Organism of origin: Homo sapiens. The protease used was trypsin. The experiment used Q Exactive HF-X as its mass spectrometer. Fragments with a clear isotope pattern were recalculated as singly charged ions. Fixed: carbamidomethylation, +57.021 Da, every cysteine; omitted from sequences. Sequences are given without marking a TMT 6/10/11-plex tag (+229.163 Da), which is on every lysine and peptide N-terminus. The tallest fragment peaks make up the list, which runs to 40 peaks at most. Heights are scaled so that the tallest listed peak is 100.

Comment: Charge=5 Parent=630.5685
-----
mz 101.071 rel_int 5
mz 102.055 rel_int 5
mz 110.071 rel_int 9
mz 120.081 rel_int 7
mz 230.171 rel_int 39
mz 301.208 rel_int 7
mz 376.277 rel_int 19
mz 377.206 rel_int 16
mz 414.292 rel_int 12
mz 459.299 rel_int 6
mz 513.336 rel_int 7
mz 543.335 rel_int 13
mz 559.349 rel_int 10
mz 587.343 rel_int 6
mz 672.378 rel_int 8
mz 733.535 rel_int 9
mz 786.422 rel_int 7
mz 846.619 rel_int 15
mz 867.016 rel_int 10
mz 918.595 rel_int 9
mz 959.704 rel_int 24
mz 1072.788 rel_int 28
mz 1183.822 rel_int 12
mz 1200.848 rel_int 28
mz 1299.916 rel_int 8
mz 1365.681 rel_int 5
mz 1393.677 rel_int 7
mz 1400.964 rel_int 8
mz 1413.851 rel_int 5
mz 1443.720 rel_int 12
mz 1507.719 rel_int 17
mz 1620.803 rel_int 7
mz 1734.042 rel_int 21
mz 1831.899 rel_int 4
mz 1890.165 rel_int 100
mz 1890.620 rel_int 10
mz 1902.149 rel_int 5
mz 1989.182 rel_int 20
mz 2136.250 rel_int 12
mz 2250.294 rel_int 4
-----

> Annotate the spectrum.
230.17 whole tag, 1200.85 y6, 1072.79 y5, 959.70 y4, 376.28 y1, 1507.72 b12, 377.21 b1, 846.62 y3, 1183.82 y6-NH3, 1443.72 b12-CH4SO, 559.35 a3, 733.54 y2, 110.07 immonium H, 1400.96 y8, 1299.92 y7, 1620.80 b13, 1393.68 b11, 587.34 b3, 1365.68 a11, 101.07 immonium Q, 1831.90 b15-H2O

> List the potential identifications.
M[+15.9949]PLATSTDHGHNLQTVQLLIKK (prob. 99%)

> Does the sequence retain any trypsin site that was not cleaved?
Yes, 1; the enzyme did not cut after K21.

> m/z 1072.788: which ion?
m/z 1072.788, ion y5, the last 5 residues (LLIKK), charge 1+.